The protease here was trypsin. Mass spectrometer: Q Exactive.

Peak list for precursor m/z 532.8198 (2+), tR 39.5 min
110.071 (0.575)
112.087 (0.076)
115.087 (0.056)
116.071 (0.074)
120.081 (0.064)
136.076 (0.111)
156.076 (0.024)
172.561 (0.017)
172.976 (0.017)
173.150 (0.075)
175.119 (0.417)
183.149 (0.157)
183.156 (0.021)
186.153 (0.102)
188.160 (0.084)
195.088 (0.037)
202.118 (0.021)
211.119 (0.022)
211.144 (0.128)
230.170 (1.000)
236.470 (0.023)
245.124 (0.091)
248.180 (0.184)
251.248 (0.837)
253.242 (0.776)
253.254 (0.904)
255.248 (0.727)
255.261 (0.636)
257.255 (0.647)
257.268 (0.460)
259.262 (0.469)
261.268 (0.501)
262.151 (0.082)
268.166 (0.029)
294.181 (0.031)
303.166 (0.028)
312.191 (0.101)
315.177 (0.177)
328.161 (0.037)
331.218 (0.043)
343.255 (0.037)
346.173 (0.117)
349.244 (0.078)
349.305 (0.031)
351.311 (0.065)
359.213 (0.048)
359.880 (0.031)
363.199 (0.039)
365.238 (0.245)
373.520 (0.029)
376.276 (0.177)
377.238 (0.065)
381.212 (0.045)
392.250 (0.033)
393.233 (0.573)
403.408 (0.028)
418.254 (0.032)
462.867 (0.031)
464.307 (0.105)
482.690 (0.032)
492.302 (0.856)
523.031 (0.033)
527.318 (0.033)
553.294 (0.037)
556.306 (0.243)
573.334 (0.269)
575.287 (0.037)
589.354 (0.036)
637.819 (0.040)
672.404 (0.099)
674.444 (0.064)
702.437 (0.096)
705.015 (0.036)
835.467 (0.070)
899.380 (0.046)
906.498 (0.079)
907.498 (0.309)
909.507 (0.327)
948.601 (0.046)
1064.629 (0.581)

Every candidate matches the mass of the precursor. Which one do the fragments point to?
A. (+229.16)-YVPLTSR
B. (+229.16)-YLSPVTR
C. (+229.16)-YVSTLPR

Answer: A, (+229.16)-YVPLTSR. Matches among the b and y ions: 9 for A, 3 for B and 5 for C.

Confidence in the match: high
Peak identities: 112.087: immonium R-NH3; 136.076: immonium Y; 175.119: y1; 230.170: tag ion; 245.124: y2-NH3; 262.151: y2; 294.181: PLT-H2O internal; 312.191: PLT internal; 346.173: y3-NH3; 363.199: y3; 365.238: a1; 393.233: b1; 464.307: a2; 492.302: b2; 556.306: y5-NH3; 573.334: y5; 589.354: b3; 672.404: y6; 674.444: a4; 702.437: b4; 1064.629: precursor